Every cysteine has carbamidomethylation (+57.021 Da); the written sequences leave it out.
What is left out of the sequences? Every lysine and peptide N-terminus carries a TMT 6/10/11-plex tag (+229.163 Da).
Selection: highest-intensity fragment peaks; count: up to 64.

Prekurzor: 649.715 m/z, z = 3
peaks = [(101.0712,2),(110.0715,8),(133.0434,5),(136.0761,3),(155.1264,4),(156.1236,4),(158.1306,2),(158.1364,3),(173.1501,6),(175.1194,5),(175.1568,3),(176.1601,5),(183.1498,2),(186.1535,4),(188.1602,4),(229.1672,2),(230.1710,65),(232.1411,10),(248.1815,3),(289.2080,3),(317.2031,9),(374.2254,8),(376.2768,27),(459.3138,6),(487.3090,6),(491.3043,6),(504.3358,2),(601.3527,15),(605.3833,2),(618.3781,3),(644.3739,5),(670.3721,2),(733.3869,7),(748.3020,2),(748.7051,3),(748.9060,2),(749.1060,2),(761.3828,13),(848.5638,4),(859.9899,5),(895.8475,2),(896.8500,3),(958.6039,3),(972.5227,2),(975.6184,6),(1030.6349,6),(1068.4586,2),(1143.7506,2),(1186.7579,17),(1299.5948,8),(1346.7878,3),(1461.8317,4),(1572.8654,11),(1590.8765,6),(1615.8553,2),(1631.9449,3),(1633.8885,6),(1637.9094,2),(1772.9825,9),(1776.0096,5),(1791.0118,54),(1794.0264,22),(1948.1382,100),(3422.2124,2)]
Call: SGINCPIQKDK [0.99]
Mods: only the fixed ones; Calculated monoisotopic mass: 1946.1228 Da; Bond coverage: 8 of 10; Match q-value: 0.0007; Protein: NPC intracellular cholesterol transporter 2 (NPC2, P61916); Protein positions: 95-105; Precursor neutral mass: 1946.123 Da; Order not fixed by the main ion series: P6-Q8
Peak assignments: 376.2768 y1+ +K; 491.3043 y2+ +D; 848.5638 y3+ +K; 1186.7579 y6+ +PIQ; 1346.7878 y7+ +C; 317.2031 b1+ +S; 374.2254 b2+ +G; 487.3090 b3+ +I; 601.3527 b4+ +N; 761.3828 b5+ +C; 958.6039 y4-H2O+; 289.2080 a1+; 459.3138 a3+; 733.3869 a5+; 101.0712 Q immonium; 133.0434 C(cam) immonium; 230.1710 cleaved tag

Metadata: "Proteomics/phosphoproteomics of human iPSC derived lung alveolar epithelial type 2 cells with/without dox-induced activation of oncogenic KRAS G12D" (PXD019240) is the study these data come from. The biological source of the sample is Homo sapiens. Sample details: strain: iPSC line with NKX2-1 GFP and SFTPC tdTomato reporters; material: iPSC-derived alveolar epithelial type 2 cells; genotype: doxycycline-inducible KRAS G12D in AAVS1; extract: whole proteome; tmt mix: doxycycline vs vehicle. Protease used: trypsin. The data come from Q Exactive HF-X. Peaks come from MaxQuant's processed lists, in which most multiply charged fragments are given as 1+.